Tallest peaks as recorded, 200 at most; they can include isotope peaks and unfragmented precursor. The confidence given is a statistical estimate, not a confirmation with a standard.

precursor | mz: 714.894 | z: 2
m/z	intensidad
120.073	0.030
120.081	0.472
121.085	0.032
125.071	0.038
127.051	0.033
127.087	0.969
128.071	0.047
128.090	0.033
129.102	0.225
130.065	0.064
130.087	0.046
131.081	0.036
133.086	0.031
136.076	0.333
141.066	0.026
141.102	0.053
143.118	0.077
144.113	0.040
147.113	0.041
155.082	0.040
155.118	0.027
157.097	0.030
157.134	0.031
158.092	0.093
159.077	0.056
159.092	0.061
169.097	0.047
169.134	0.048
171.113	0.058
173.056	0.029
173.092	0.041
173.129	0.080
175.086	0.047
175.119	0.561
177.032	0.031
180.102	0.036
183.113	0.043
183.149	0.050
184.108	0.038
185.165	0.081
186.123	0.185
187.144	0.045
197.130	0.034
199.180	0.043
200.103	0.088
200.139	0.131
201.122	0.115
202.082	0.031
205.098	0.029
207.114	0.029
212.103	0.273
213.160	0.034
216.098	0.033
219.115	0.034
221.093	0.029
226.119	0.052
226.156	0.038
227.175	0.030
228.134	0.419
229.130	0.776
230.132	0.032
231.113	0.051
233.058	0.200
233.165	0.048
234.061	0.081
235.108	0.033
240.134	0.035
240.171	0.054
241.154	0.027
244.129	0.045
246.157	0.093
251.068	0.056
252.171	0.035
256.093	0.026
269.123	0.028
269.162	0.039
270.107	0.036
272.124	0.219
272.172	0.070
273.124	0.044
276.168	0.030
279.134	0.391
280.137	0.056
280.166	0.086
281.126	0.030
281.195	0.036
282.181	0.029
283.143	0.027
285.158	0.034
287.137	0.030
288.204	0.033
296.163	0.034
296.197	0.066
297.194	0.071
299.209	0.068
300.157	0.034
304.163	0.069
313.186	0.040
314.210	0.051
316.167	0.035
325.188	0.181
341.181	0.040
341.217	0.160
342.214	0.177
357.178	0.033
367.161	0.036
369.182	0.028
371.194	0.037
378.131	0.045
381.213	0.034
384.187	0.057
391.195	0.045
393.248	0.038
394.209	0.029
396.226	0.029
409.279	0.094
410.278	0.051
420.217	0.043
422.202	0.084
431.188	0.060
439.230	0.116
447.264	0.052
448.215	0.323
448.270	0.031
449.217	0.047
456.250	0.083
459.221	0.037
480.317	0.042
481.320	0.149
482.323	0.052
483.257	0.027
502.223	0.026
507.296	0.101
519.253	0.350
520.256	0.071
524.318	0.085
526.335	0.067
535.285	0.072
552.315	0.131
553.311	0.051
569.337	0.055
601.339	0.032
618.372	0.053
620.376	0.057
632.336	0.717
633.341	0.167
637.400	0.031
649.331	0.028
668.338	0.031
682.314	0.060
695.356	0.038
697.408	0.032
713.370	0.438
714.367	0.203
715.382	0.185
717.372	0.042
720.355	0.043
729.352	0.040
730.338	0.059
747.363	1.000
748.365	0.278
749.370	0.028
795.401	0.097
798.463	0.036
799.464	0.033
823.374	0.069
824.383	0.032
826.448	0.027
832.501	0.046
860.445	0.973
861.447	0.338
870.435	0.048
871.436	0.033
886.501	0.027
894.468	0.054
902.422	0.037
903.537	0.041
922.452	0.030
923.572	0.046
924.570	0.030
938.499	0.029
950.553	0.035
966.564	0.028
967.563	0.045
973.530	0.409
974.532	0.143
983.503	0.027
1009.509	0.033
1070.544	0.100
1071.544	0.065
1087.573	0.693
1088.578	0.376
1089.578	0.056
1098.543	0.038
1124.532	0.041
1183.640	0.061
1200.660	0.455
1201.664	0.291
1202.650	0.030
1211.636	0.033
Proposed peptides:
1. GK[Carbamyl]LNLIDLAGSER, 80%
2. [Carbamyl]-GKLNLIDLAGSER, 10%
The peaks do not settle the modification site.
Marked peaks (best match): 158.092 y1-NH3 | 175.119 y1 | 199.180 internal-LI-CO | 200.139 internal-LN-CO | 212.103 b2-NH3 | 216.098 internal-AGS | 227.175 internal-LI | 228.134 internal-LN | 229.130 b2 | 230.132 b2 isotope | 287.137 y2-NH3 | 300.157 internal-DLA | 304.163 y2 | 325.188 b3-NH3 | 341.217 internal-LNL | 342.214 b3 | 357.178 internal-DLAG | 391.195 y3 | 431.188 y4-NH3 | 439.230 b4-NH3 | 448.215 y4 | 449.217 y4 isotope | 502.223 y5-NH3 | 519.253 y5 | 520.256 y5 isotope | 535.285 y10-H2O 2+ | 552.315 b5-NH3 | 569.337 b5 | 632.336 y6 | 633.341 y6 isotope | 729.352 y7-H2O | 730.338 y7-NH3 | 747.363 y7 | 748.365 y7 isotope | 749.370 y7 2nd isotope | 860.445 y8 | 861.447 y8 isotope | 973.530 y9 | 974.532 y9 isotope | 1070.544 y10-NH3 | 1071.544 y10-NH3 isotope | 1087.573 y10 | 1088.578 y10 isotope | 1089.578 y10 2nd isotope | 1183.640 y11-NH3 | 1200.660 y11 | 1201.664 y11 isotope

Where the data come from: The peptides result from digestion with trypsin.